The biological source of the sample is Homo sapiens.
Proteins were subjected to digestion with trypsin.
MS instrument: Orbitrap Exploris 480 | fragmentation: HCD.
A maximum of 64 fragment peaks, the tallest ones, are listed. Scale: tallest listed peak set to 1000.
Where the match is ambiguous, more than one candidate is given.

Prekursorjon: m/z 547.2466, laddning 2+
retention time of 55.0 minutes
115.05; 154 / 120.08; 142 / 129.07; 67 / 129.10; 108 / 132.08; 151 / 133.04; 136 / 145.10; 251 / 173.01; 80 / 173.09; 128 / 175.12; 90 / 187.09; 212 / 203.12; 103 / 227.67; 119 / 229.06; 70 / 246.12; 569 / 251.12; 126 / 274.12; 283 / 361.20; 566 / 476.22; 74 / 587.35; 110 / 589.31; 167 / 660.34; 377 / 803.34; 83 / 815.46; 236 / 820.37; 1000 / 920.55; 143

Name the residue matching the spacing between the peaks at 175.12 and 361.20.
The gap equals 186.08 and corresponds to tryptophan (W), which has a residue mass of 186.08.

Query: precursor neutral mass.
The m/z less the proton mass (1.00728), all multiplied by 2, is 1092.479 Da.

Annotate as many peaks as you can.
  175.12 y1
  361.20 y2
  476.22 y3
  589.31 y4
  660.34 y5
  820.37 y6
  274.12 b2
  803.34 y6-NH3
  246.12 a2
  133.04 C(cam) immonium

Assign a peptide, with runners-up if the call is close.
#1 SWC[Carbamidomethyl]ALDWR - secure

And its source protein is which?
Galactose-3-O-sulfotransferase 2 (GAL3ST2, Q9H3Q3), residues 274 to 281.